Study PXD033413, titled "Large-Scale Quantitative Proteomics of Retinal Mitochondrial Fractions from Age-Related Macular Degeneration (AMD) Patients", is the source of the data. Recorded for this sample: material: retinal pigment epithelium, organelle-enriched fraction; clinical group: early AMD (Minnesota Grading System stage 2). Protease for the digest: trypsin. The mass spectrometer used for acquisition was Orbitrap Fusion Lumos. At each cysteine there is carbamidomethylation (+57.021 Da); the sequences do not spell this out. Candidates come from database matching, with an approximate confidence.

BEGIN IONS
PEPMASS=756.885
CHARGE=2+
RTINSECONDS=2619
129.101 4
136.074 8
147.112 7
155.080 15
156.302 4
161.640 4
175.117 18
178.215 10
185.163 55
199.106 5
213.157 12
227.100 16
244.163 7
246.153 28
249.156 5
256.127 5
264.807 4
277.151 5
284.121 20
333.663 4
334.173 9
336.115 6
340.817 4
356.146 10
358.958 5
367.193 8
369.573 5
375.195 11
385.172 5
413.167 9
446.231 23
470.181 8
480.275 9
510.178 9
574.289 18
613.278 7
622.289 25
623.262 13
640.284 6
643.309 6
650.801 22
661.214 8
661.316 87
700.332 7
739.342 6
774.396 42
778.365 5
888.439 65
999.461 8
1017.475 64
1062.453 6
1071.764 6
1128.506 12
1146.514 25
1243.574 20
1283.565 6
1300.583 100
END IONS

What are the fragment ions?
y1 +R = 175.117; y2 +A = 246.153; y3 +E = 375.195; y4 +A = 446.231; y5 +Q = 574.289; y6 +S = 661.316; y7 +L = 774.396; y8 +N = 888.439; y9 +E = 1017.475; y10 +E = 1146.514; y11 +P = 1243.574; y11^2 = 622.289; y12 +G = 1300.583; y12^2 = 650.801; y13^2 +V = 700.332; b2 +IV = 213.157; b7 = 739.342; y6-H2O = 643.309; y9-H2O = 999.461; y10-H2O = 1128.506; y11-H2O^2 = 613.278; y12-NH3 = 1283.565; a2 = 185.163; int. GP = 155.080; int. PE-CO = 199.106; int. PE = 227.100; int. GPE = 284.121; int. PEEN = 470.181

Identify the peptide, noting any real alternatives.
IVGPEENLSQAEAR
Assignment confidence: 0.99

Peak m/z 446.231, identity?
The peak at m/z 446.231 belongs to y4, i.e. the last 4 residues (AEAR), charge 1+.